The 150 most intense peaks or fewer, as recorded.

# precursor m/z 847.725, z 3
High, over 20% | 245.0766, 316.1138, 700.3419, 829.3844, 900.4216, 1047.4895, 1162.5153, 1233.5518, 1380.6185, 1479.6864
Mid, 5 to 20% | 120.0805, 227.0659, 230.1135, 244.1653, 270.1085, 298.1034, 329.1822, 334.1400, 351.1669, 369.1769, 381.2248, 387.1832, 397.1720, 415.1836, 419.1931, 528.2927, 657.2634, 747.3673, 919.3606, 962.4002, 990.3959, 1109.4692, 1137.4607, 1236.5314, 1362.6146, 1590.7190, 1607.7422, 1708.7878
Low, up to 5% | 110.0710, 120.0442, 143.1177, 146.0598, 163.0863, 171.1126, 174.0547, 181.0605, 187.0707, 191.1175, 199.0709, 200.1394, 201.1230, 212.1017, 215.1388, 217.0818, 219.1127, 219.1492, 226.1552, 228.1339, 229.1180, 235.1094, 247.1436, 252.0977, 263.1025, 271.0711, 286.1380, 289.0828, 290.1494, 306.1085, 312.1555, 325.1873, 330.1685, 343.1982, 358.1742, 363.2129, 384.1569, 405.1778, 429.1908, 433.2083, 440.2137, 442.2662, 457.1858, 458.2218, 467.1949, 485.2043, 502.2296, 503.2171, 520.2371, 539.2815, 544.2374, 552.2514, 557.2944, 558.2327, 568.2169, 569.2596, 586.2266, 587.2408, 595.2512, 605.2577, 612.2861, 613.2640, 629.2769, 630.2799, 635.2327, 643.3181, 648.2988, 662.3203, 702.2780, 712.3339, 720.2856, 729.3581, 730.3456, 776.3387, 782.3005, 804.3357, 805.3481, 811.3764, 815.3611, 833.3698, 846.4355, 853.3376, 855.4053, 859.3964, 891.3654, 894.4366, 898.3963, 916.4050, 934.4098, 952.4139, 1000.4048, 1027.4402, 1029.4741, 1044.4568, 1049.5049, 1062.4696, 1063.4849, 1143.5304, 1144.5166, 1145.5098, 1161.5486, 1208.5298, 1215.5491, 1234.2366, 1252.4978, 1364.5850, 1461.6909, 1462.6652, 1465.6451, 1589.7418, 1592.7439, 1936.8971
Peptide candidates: {"EDAVW[Trp->Kynurenin]DLTQVFADFAEGDFHPK": "90%"}
Modified residues: oxidation to kynurenine on W5 | Cleavages seen: 19 of 21 | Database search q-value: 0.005 | Species: Staphylococcus aureus | Observed mass: 2540.153 Da | Order not fixed by the main ion series: E1-D2, P21-K22
Fragment matches: 110.0710 -> immonium H, 120.0805 -> immonium F, 143.1177 -> internal AV-CO, 171.1126 -> internal AV, 187.0707 -> internal DA, 191.1175 -> y3²⁺, 200.1394 -> internal QV-CO, 201.1230 -> internal DL-CO, 212.1017 -> internal TQ-H2O, 215.1388 -> internal LT, 217.0818 -> a2, 219.1127 -> internal FA, 219.1492 -> internal VF-CO, 226.1552 -> y2-H2O, 227.0659 -> b2-H2O, 228.1339 -> internal QV, 229.1180 -> internal DL, 230.1135 -> internal TQ, 235.1094 -> internal DF-CO, 244.1653 -> y2, 245.0766 -> b2, 247.1436 -> internal VF, 263.1025 -> internal DF, 286.1380 -> internal DAV, 290.1494 -> internal VW[Trp->Kynurenin], 298.1034 -> b3-H2O, 306.1085 -> internal W[Trp->Kynurenin]D, 312.1555 -> internal DLT-H2O, 316.1138 -> b3, 325.1873 -> internal LTQ-H2O, 329.1822 -> internal TQV, 330.1685 -> internal DLT, 334.1400 -> internal FAD, 343.1982 -> internal LTQ, 363.2129 -> y3-H2O, 381.2248 -> y3, 397.1720 -> b4-H2O, 405.1778 -> internal VW[Trp->Kynurenin]D, 415.1836 -> b4, 419.1931 -> internal W[Trp->Kynurenin]DL, 433.2083 -> internal VFAD, 442.2662 -> internal LTQV, 457.1858 -> internal GDFH, 458.2218 -> internal DLTQ, 520.2371 -> internal W[Trp->Kynurenin]DLT, 528.2927 -> y4, 587.2408 -> b5-H2O, 605.2577 -> b5, 643.3181 -> y5, 700.3419 -> y6, 702.2780 -> b6-H2O, 720.2856 -> b6, 811.3764 -> y7-H2O, 815.3611 -> b7-H2O, 829.3844 -> y7, 833.3698 -> b7, 900.4216 -> y8, 916.4050 -> b8-H2O, 934.4098 -> b8, 1029.4741 -> y9-H2O, 1044.4568 -> b9-H2O, 1047.4895 -> y9, 1062.4696 -> b9, 1143.5304 -> b10-H2O, 1144.5166 -> b10-NH3, 1161.5486 -> b10, 1162.5153 -> y10, 1215.5491 -> y11-H2O, 1233.5518 -> y11, 1362.6146 -> b12-NH3, 1380.6185 -> y12, 1461.6909 -> y13-H2O, 1462.6652 -> y13-NH3, 1479.6864 -> y13, 1589.7418 -> y14-H2O, 1590.7190 -> y14-NH3, 1607.7422 -> y14, 1708.7878 -> y15, 1936.8971 -> y17

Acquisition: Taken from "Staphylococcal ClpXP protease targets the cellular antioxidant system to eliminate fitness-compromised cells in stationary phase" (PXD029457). The origin of the sample is Staphylococcus aureus. The study asks how Staphylococcus aureus maintains population fitness in stationary phase after growth with excess glucose, proposing that acetate-induced protein damage triggers ClpXP-dependent cell death by degrading antioxidant capacity. Proteomes of a clpP mutant and wild type were compared in stationary phase, with three biological replicates per group. Protease used: trypsin. Instrument of acquisition: Orbitrap Fusion Lumos.